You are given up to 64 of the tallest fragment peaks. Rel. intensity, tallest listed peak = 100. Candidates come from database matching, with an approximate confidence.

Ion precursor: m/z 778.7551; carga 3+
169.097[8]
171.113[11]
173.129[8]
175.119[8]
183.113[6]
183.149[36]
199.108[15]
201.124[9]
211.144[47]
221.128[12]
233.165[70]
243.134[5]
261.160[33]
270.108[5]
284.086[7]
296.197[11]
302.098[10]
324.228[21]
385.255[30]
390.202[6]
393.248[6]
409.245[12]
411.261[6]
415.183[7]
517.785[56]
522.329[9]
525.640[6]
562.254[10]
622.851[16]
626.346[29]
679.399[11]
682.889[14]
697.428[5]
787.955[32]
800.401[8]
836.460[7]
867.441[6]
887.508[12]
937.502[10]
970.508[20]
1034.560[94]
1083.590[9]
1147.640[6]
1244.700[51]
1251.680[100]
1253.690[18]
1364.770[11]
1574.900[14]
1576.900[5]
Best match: FLEGDPTPLLPALGLYHDPLR
P(correct): 0.99
Elemental formula: C110H168N26O30; Theoretical neutral mass: 2333.2420 Da; Precursor error: +0.6 ppm; Share of listed intensity explained: 61%; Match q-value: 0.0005; Cleavage: one end was not made by the enzyme; Stretches of unproven order: F1-L2, G4-D5, P6-T7, P8-L9, P11-A12, G14-L15, Y16-D18, P19-L20
Ions assigned: 1251.68 = b12 | 233.17 = a2 | 211.14 = PL internal | 183.15 = PL-CO internal | 261.16 = b2 | 787.96 = y14^2 | 385.26 = y3 | 626.35 = y11^2 | 324.23 = PLL internal | 970.51 = y8 | 199.11 = PT internal | 682.89 = y12^2 | 1574.90 = y14 | 409.25 = PTPL internal | 171.11 = LG internal | 302.10 = EGD internal | 562.25 = b5 | 522.33 = PTPLL internal | 1083.59 = b10 | 169.10 = PA internal | 175.12 = y1 | 800.40 = y6 | 284.09 = EGD-H2O internal | 415.18 = LEGD internal | 390.20 = b3 | 243.13 = LE internal | 270.11 = GDP internal

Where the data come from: The sample material stems from Mus musculus. Experimental condition: material: brain. Protease for the digest: trypsin. Instrument used: Q Exactive.